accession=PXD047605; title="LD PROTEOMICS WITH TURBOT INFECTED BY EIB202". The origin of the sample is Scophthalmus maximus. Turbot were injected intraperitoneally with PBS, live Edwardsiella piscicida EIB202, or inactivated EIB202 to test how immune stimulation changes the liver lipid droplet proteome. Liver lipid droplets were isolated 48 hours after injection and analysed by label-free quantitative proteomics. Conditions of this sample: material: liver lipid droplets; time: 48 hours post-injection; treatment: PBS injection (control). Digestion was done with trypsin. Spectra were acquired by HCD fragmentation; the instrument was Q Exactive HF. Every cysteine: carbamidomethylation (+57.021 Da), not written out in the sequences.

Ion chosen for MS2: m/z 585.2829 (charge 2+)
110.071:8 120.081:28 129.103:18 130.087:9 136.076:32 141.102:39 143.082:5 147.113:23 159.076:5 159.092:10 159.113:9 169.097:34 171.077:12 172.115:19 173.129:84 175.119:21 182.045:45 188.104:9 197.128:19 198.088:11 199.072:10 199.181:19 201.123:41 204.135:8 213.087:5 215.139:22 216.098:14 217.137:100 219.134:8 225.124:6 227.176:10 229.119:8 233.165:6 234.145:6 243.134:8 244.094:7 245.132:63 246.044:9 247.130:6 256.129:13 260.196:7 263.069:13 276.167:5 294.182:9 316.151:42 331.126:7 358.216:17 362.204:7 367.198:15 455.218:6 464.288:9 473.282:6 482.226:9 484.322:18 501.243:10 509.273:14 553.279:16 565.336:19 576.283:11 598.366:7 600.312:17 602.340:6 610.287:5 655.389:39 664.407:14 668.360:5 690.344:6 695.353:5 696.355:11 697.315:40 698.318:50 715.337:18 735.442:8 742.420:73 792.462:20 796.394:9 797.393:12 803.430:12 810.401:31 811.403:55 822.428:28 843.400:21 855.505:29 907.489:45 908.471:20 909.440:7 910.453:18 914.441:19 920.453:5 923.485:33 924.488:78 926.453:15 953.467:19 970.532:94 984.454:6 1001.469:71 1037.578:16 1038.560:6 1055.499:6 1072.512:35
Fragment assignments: y1 (147.11), y2 (294.18), y4 (464.29), y5 (565.34), y6 (664.41), y7 (735.44), y8 (792.46), y9 (907.49), b2 (263.07), y1-H2O (129.10), y1-NH3 (130.09), b2-CH4SO (199.07), parent-CH4SO^2 (553.28), imm. F (120.08)
Match: DM(ox)DGAVTGLFK
Reliability: 0.90
Calculated monoisotopic mass: 1168.5434 Da | Intensity explained: 12% | Bonds covered: 8 of 10
Likely co-fragmented peptide: SIDLSGNPVLR/2 at m/z 585.83, with y1 (175.12), b2 (201.12), b3 (316.15), y4 (484.32), y5 (598.37), y6 (655.39), y7 (742.42), y8 (855.51), y9 (970.53)